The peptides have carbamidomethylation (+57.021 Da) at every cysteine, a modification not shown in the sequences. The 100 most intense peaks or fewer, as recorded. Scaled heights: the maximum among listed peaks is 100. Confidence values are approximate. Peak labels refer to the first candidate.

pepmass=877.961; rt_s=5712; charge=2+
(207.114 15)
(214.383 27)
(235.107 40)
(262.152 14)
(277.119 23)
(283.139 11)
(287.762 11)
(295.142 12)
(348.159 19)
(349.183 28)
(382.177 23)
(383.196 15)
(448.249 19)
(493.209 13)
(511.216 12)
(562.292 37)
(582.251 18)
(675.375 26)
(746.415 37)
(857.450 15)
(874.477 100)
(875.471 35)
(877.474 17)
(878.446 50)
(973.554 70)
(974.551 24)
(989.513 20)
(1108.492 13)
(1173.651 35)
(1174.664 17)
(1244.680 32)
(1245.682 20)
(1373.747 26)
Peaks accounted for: 874.477 (y8); 973.554 (y9); 235.107 (b2); 562.292 (y5); 746.415 (y7); 1173.651 (y10); 1244.680 (y11); 349.183 (y3); 675.375 (y6); 1373.747 (y12); 974.551 (y9 13C); 277.119 (int FE); 382.177 (b3); 1245.682 (y11 13C); 448.249 (y4); 582.251 (b5); 1174.664 (y10 13C); 207.114 (a2); 857.450 (y8-NH3); 262.152 (y2); 493.209 (b4-H2O); 511.216 (b4); 295.142 (int FF)
Top hit: SFFEAK[Lactyl]VQAINVSSR
How sure: 0.75
Observed mass: 1753.907 Da

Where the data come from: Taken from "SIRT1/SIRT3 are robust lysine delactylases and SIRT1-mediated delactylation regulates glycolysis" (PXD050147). Organism: Homo sapiens. Recorded for this sample: strain: HepG2; material: cells; health: hepatoblastoma; genotype: SIRT1 knockout; extract: lysine lactylation peptide enrichment (pan anti-Kla). Cleavage enzyme: trypsin. Acquisition: HCD on Q Exactive HF.